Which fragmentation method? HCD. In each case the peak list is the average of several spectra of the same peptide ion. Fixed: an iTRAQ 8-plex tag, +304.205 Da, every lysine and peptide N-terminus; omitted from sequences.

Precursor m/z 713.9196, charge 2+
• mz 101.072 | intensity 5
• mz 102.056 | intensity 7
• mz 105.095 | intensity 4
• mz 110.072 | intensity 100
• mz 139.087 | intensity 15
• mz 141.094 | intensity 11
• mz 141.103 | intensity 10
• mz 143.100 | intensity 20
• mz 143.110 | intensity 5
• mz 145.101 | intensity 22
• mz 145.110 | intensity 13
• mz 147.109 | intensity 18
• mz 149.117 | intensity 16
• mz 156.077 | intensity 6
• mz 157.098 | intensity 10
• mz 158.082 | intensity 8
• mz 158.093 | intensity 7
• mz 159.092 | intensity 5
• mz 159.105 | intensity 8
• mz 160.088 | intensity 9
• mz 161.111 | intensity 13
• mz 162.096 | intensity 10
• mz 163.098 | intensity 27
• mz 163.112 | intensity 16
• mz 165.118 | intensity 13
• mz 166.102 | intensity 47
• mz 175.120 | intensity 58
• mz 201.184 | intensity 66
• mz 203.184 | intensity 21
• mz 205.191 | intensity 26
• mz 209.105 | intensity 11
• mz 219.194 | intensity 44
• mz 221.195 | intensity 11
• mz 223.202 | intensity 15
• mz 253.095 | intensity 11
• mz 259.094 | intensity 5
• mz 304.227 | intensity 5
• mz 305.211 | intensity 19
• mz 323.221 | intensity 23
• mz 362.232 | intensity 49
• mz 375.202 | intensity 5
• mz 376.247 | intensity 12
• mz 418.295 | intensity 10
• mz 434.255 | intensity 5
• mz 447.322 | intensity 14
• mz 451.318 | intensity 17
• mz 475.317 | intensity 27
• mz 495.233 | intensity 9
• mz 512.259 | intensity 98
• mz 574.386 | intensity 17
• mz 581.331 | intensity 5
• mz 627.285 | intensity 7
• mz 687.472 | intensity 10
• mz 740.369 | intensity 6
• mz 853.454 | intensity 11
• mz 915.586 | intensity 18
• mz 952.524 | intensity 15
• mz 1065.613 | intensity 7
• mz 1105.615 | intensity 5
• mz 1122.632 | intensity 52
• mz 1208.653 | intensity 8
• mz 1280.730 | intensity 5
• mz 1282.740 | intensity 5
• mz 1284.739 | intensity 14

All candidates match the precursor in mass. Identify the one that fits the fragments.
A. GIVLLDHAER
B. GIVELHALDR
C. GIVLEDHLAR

It's A: GIVLLDHAER. Ion types: b and y; matched: 13 for A, 7 for B and 9 for C.

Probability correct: 99%
Annotation: immonium H (110.072); y4 (512.259); y1 (175.120); b1 (362.232); b2 (475.317); intact tag (305.211); b6 (915.586); b3 (574.386); y8 (952.524); a2 (447.322); y7 (853.454); b4 (687.472); y4-17 (495.233); y1-17 (158.093); y5 (627.285); immonium E (102.056); y9 (1065.613); y6 (740.369); y3 (375.202)